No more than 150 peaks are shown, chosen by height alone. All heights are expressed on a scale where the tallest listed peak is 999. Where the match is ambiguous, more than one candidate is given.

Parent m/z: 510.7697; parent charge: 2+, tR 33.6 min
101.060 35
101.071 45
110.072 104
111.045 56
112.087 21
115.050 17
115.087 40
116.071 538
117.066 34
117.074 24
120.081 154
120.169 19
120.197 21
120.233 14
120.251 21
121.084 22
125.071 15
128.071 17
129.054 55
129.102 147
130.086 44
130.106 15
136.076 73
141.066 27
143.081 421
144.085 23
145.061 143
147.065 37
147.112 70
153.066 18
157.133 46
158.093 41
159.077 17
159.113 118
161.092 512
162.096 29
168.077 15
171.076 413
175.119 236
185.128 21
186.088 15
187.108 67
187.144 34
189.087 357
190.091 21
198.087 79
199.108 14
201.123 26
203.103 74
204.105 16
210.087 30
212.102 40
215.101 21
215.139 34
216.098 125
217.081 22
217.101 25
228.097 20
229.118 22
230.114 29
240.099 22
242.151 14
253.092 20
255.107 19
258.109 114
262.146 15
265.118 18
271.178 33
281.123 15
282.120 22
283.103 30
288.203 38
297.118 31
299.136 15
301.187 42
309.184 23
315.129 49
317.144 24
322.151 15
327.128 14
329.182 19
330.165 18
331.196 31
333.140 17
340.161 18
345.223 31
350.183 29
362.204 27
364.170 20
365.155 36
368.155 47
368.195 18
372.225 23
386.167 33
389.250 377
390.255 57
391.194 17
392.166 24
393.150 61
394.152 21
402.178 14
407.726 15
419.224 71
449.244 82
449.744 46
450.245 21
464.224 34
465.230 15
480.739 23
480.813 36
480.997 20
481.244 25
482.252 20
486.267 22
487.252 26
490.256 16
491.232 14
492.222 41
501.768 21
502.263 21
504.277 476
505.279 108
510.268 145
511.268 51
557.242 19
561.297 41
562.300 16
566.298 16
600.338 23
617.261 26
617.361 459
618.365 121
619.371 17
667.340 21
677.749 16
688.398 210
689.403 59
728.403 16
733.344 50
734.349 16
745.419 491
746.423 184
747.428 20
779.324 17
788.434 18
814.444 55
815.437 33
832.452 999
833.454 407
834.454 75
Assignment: STSGAIDTLR, probability 0.99
Modifications: none
Molecular formula: C41H73N13O17
Theoretical neutral mass: 1019.5247 Da
Precursor mass error: +0.1 ppm
Matched intensity: 62%
Backbone bonds with an ion: 8 of 9
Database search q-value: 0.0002
From protein: Ribosome-recycling factor, mitochondrial (mRRF1, Q8T0M6)
Organism: Drosophila melanogaster
Measured neutral mass: 1019.525 Da
What each peak is: imm(R-NH3) 112.087; int(SG-CO) 117.066; int(SG) 145.061; int(AI-CO) 157.133; y1-NH3 158.093; a2 161.092; a2 isotope 162.096; b2-H2O 171.076; y1 175.119; int(AI) 185.128; int(TL-CO) 187.144; b2 189.087; b2 isotope 190.091; int(SGA-H2O) 198.087; int(ID-CO) 201.123; int(TL) 215.139; int(SGA) 216.098; int(DT) 217.081; int(SGA) isotope 217.101; int(ID) 229.118; int(GAI) 242.151; b3-H2O 258.109; y2-NH3 271.178; y2 288.203; y5++ 309.184; b4-H2O 315.129; int(TSGA) 317.144; int(SGAI) 329.182; int(IDT) 330.165; b4 333.140; y3-NH3 372.225; b5-H2O 386.167; y3 389.250; y3 isotope 390.255; y8-H2O++ 407.726; y4-H2O 486.267; y4-NH3 487.252; prec-H2O++ 501.768; y4 504.277; y4 isotope 505.279; y5-NH3 600.338; y5 617.361; y5 isotope 618.365; y5 2nd isotope 619.371; y6 688.398; y6 isotope 689.403; y7 745.419; y7 isotope 746.423; y7 2nd isotope 747.428; y8-H2O 814.444; y8 832.452; y8 isotope 833.454; y8 2nd isotope 834.454

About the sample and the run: Biological source: Drosophila melanogaster. Proteins were digested with trypsin. Instrument: Q Exactive (fragmentation by HCD).